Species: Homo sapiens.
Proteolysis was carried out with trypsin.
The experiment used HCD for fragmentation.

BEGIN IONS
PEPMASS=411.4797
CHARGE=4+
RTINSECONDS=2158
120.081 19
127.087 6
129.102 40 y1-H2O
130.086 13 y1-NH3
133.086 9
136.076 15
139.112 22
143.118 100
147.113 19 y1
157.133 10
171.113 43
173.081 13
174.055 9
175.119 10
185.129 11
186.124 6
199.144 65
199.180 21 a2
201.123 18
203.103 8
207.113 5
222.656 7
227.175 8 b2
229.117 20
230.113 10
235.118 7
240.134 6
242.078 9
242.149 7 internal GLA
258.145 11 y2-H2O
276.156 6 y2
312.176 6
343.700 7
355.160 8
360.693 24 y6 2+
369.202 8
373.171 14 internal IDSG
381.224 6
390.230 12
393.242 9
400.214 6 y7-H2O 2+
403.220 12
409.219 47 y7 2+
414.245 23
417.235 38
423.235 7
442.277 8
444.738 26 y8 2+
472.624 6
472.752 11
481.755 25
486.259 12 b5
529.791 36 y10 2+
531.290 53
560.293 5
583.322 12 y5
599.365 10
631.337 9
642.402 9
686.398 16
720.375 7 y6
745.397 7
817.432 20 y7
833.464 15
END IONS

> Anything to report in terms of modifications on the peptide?
No modifications to list.

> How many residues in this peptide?
Peptide length = 16 residues.

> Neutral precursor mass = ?
Neutral mass = 4 × (m/z − 1.00728) = 1641.890 Da.

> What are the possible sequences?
{"LIDSGVGLAPHHAVEK": "secure"}